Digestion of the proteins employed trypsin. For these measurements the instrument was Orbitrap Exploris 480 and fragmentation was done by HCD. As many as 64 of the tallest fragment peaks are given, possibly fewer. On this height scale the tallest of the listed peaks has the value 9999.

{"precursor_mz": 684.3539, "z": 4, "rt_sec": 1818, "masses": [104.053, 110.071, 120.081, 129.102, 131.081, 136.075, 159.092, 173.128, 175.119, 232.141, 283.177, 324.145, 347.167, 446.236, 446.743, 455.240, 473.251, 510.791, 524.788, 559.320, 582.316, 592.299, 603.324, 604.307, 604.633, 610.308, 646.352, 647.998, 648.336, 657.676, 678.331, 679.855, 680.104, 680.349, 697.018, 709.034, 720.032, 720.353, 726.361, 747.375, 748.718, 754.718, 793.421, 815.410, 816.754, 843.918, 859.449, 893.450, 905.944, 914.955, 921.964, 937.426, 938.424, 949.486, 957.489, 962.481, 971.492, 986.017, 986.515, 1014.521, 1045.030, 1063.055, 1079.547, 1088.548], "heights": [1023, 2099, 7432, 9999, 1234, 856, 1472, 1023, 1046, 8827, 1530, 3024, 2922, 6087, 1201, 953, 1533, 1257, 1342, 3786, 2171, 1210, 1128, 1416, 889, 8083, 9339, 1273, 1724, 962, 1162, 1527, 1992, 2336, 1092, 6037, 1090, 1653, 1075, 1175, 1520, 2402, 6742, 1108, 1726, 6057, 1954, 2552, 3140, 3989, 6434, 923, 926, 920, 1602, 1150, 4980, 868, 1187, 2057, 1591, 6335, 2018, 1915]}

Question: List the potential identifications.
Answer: GTKWHPGKGVGMGRDYTIFSLVDGR
Estimated probability: 0.99

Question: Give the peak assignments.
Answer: 104.053: M immonium, 110.071: H immonium, 120.081: F immonium, 131.081: a2, 136.075: Y immonium, 159.092: W immonium, 175.119: y1, 232.141: y2, 283.177: PGK internal, 324.145: WH internal, 347.167: y3, 446.236: y4, 446.743: b8 2+, 455.240: b4-H2O, 473.251: b4, 524.788: b10 2+, 559.320: y5, 582.316: a5, 592.299: b5-H2O, 610.308: b5, 646.352: y6, 647.998: b18 3+, 648.336: b18 3+ iso1, 657.676: y18 3+, 679.855: prec-H2O 4+, 680.104: prec-NH3 4+, 680.349: prec-NH3 4+ iso1, 697.018: b19 3+, 709.034: y20 3+, 754.718: y21 3+, 793.421: y7, 815.410: y14 2+, 816.754: y22 3+, 843.918: y15 2+, 859.449: y23 3+, 893.450: y16 2+, 905.944: b17-H2O 2+, 914.955: b17 2+, 921.964: y17 2+, 962.481: b18-H2O 2+, 971.492: b18 2+, 986.017: y18 2+, 986.515: y18 2+ iso1, 1014.521: y19 2+, 1045.030: b19 2+, 1063.055: y20 2+, 1079.547: b20-H2O 2+, 1088.548: b20 2+

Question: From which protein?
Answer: Large ribosomal subunit protein bL27 (rpmA, B2UNV3), residues 42 to 66.

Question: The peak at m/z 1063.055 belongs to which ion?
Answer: The ion y20 2+ gives the peak at m/z 1063.055; it corresponds to the last 20 residues (PGKGVGMGRDYTIFSLVDGR), charge 2+.

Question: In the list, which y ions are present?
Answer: y1, y2, y3, y4, y5, y6, y7, y14, y15, y16, y17, y18, y19, y20, y21, y22 and y23.

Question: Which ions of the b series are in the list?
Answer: b4, b5, b8, b10, b17, b18, b19 and b20.